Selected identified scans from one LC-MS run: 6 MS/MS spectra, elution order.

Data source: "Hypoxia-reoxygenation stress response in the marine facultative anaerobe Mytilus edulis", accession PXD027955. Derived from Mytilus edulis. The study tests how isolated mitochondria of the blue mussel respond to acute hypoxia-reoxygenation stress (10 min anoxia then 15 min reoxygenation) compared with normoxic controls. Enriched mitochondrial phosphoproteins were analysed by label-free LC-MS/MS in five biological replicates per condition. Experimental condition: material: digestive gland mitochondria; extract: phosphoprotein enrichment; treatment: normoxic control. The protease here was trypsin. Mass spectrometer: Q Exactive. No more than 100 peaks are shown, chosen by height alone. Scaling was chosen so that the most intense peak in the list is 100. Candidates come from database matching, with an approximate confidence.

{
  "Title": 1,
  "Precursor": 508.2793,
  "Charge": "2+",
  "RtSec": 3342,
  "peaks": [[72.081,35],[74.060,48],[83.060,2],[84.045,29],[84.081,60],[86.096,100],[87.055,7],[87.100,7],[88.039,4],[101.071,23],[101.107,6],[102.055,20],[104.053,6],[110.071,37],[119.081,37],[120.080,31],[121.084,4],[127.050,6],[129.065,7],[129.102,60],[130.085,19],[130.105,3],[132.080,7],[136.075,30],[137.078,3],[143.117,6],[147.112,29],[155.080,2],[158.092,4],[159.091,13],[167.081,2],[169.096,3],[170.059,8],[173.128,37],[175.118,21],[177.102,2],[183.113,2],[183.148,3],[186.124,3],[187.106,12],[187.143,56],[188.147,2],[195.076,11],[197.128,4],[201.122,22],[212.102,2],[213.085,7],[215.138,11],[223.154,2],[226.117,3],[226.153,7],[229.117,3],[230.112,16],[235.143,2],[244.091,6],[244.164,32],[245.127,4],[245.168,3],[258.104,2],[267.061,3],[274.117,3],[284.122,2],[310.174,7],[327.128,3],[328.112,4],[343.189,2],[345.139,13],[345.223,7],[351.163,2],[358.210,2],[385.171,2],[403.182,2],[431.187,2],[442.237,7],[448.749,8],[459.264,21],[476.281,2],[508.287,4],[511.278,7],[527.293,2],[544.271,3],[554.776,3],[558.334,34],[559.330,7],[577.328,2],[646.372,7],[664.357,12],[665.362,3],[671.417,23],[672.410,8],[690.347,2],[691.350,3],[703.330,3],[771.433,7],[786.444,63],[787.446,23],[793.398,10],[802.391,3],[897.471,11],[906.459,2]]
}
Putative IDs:
1. TQDIVNGLR - secure
Molecular formula: C42H74N14O15; Calculated monoisotopic mass: 1014.5458 Da; Cleavages seen: 6 of 8
Matched peaks: Imm-V at 72.081 | a1 at 74.060 | Imm-Q-NH3 at 84.045 | Imm-L/I at 86.096 | Imm-N at 87.055 | Imm-L/I M+1 at 87.100 | Imm-D at 88.039 | Imm-Q at 101.071 | y1-NH3 at 158.092 | y1 at 175.118 | b2-H2O at 212.102 | b2-NH3 at 213.085 | b2 at 230.112 | b3-H2O at 327.128 | b3-NH3 at 328.112 | b3 at 345.139 | y3 at 345.223 | y4-NH3 at 442.237 | y8-H2O 2+ at 448.749 | y4 at 459.264 | y5 at 558.334 | y6 at 671.417 | y7 at 786.444 | y7 M+1 at 787.446 | y8-NH3 at 897.471

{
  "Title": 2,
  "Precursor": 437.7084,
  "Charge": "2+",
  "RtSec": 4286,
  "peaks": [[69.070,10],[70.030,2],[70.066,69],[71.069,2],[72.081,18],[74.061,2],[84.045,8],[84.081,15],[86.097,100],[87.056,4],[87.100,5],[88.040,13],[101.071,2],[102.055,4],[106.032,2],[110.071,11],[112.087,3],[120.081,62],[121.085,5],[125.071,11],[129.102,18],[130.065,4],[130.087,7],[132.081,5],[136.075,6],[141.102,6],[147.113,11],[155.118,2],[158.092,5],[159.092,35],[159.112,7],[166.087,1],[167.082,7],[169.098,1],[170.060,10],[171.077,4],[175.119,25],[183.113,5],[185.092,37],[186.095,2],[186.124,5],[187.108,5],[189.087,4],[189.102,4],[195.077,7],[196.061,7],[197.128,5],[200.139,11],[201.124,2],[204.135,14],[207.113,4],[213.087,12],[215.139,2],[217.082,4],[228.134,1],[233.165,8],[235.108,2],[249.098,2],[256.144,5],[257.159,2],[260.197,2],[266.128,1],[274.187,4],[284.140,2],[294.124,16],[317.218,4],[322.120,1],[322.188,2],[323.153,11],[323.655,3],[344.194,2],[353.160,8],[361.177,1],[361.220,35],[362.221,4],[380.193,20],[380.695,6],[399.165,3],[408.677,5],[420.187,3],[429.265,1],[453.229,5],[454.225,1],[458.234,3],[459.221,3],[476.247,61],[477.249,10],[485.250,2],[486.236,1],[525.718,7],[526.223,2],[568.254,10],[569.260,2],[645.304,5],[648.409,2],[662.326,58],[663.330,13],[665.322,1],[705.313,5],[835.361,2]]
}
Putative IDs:
1. DPWDSVR - secure
Molecular formula: C38H55N11O13; Calculated monoisotopic mass: 873.3981 Da; Cleavages seen: 6 of 6
Matched peaks: Imm-P at 70.066 | Imm-P M+1 at 71.069 | Imm-V at 72.081 | a1 at 88.040 | Imm-R-NH3 at 112.087 | y1-NH3 at 158.092 | Imm-W at 159.092 | internal-SV-CO at 159.112 | internal-SV-H2O at 169.098 | y1 at 175.119 | a2 at 185.092 | a2 M+1 at 186.095 | internal-SV at 187.108 | b2-H2O at 195.077 | b2 at 213.087 | internal-PW-CO at 256.144 | y2-NH3 at 257.159 | y2 at 274.187 | internal-PW at 284.140 | y5-NH3 2+ at 323.153 | y5-NH3 2+ M+1 at 323.655 | y3-NH3 at 344.194 | y3 at 361.220 | y3 M+1 at 362.221 | y6 2+ at 380.193 | y6 2+ M+1 at 380.695 | b3 at 399.165 | y4-H2O at 458.234 | y4-NH3 at 459.221 | y4 at 476.247 | y4 M+1 at 477.249 | y5-NH3 at 645.304 | y5 at 662.326 | y5 M+1 at 663.330

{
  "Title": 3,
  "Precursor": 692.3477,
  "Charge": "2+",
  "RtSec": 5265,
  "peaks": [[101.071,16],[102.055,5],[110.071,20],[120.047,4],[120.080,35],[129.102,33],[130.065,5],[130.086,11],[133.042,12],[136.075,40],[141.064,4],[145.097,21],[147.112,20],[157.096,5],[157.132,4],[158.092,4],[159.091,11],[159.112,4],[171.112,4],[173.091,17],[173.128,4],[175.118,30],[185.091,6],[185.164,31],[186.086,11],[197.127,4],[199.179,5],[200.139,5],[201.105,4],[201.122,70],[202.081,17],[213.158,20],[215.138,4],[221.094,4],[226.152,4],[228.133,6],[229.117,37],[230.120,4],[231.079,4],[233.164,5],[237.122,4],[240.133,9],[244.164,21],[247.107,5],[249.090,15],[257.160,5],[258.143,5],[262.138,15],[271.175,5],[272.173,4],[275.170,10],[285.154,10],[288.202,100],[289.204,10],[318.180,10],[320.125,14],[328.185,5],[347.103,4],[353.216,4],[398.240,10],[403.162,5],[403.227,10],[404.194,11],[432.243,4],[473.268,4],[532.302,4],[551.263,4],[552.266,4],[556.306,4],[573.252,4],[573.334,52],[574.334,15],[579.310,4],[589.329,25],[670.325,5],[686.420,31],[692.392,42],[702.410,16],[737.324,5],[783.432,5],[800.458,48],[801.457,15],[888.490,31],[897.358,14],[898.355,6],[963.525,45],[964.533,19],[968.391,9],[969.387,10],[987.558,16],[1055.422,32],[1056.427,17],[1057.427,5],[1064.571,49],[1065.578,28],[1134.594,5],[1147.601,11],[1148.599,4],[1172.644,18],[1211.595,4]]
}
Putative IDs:
1. TAM(ox)TYNLGLDLR - secure
Molecular formula: C59H98N16O20S; Calculated monoisotopic mass: 1382.6864 Da; Cleavages seen: 9 of 11
Matched peaks: Imm-Y at 136.075 | a2 at 145.097 | y1-NH3 at 158.092 | b2 at 173.091 | y1 at 175.118 | y2-NH3 at 271.175 | internal-NLG at 285.154 | y2 at 288.202 | y2 M+1 at 289.204 | b3 at 320.125 | internal-NLGL at 398.240 | b4-H2O at 403.162 | y3 at 403.227 | y8-H2O 2+ at 473.268 | y5-NH3 at 556.306 | y5 at 573.334 | y5 M+1 at 574.334 | y6 at 686.420 | y7-NH3 at 783.432 | y7 at 800.458 | y7 M+1 at 801.457 | y8 at 963.525 | y8 M+1 at 964.533 | y9 at 1064.571 | y9 M+1 at 1065.578 | y10-CH4SO at 1147.601 | y10-CH4SO M+1 at 1148.599 | y10 at 1211.595

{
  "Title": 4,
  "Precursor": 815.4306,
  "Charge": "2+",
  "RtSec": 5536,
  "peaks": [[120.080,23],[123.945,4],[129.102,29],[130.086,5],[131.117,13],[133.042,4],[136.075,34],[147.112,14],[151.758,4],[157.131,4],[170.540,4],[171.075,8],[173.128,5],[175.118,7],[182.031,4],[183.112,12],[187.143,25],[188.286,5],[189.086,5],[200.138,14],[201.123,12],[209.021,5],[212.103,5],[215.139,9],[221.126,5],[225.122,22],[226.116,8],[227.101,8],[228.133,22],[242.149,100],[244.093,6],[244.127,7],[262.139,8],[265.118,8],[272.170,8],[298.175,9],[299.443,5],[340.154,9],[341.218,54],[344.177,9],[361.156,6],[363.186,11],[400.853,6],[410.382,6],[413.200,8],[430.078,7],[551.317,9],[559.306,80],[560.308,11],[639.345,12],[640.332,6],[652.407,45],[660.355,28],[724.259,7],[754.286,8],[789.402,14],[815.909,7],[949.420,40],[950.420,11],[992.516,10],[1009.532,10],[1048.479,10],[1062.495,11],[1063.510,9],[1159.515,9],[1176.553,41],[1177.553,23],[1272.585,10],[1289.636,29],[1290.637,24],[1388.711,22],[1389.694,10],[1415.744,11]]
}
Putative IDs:
1. LQVLNLC(cam)ETPVTDK - secure
Molecular formula: C70H120N18O24S; Calculated monoisotopic mass: 1628.8444 Da; Cleavages seen: 10 of 13
Matched peaks: y1-H2O at 129.102 | y1-NH3 at 130.086 | Imm-C(cam) at 133.042 | y1 at 147.112 | internal-VT-CO at 173.128 | internal-VT-H2O at 183.112 | internal-QV-CO at 200.138 | internal-VT at 201.123 | b2-NH3 at 225.122 | internal-QV at 228.133 | b2 at 242.149 | y2-H2O at 244.127 | y2 at 262.139 | internal-TPV at 298.175 | b3 at 341.218 | y3 at 363.186 | internal-PVTD at 413.200 | b5-NH3 at 551.317 | y5 at 559.306 | y5 M+1 at 560.308 | y6 at 660.355 | y7 at 789.402 | y8 at 949.420 | y8 M+1 at 950.420 | y10-NH3 at 1159.515 | y10 at 1176.553 | y10 M+1 at 1177.553 | y11 at 1289.636 | y11 M+1 at 1290.637 | y12 at 1388.711

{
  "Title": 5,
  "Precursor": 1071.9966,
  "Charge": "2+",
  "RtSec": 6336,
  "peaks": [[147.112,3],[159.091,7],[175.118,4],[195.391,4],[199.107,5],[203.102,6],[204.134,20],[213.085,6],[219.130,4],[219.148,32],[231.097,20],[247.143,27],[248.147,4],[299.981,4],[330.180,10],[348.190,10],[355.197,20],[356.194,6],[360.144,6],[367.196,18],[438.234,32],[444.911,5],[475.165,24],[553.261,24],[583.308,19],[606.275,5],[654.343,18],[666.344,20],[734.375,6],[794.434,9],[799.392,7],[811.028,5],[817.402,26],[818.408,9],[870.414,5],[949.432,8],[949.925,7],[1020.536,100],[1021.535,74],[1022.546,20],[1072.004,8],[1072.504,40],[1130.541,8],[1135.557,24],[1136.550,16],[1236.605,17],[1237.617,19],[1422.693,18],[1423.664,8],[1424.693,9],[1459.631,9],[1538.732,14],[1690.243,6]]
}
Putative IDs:
1. VFTEEDWTDPEKLDAYGK - secure
Molecular formula: C97H139N21O34; Calculated monoisotopic mass: 2141.9793 Da; Cleavages seen: 14 of 17
Matched peaks: y1 at 147.112 | Imm-W at 159.091 | internal-TE-CO at 203.102 | y2 at 204.134 | internal-DP at 213.085 | a2 at 219.148 | internal-TE at 231.097 | b2 at 247.143 | b2 M+1 at 248.147 | b3-H2O at 330.180 | b3 at 348.190 | internal-PEK at 355.197 | y3 at 367.196 | y4 at 438.234 | internal-TEED at 475.165 | y5 at 553.261 | internal-PEKLD at 583.308 | b5 at 606.275 | internal-PEKLDA at 654.343 | y6 at 666.344 | y7 at 794.434 | y9 at 1020.536 | y9 M+1 at 1021.535 | y9 M+2 at 1022.546 | y10 at 1135.557 | y11 at 1236.605 | y11 M+1 at 1237.617 | y12 at 1422.693 | b12-H2O at 1459.631

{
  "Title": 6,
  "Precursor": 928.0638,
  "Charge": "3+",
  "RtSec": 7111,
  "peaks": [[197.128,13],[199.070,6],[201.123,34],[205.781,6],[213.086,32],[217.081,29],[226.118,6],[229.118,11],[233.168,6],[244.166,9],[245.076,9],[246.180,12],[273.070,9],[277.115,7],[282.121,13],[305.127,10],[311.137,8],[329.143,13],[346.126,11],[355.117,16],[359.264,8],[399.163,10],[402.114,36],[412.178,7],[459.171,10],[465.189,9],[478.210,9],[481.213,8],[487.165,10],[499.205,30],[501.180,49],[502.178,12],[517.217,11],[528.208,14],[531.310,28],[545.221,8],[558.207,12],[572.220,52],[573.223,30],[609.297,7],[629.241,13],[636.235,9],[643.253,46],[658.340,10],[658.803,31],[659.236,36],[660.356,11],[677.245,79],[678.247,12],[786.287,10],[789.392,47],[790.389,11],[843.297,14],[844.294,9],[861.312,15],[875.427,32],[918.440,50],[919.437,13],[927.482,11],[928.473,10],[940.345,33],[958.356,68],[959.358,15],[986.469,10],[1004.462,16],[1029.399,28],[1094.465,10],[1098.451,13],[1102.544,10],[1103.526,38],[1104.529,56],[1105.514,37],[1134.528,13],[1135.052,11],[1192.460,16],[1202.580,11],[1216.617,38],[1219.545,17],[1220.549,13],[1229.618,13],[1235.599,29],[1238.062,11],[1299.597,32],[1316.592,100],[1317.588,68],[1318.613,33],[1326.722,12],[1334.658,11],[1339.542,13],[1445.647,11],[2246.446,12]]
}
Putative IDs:
1. GESDGVNDVTFSEEPDWEEEGDIVK - probable
Molecular formula: C118H172N28O50; Calculated monoisotopic mass: 2781.1777 Da; Cleavages seen: 11 of 24
Matched peaks: y2 at 246.180 | internal-VND at 329.143 | internal-SEE at 346.126 | y3 at 359.264 | internal-PDW at 399.163 | internal-EPDW at 528.208 | y5 at 531.310 | b6 at 545.221 | y11 2+ at 658.803 | y6 at 660.356 | y7 at 789.392 | y7 M+1 at 790.389 | y8 at 918.440 | y8 M+1 at 919.437 | y9 at 1104.529 | y10 at 1219.545 | y10 M+1 at 1220.549 | y11 at 1316.592 | y11 M+1 at 1317.588 | y12 at 1445.647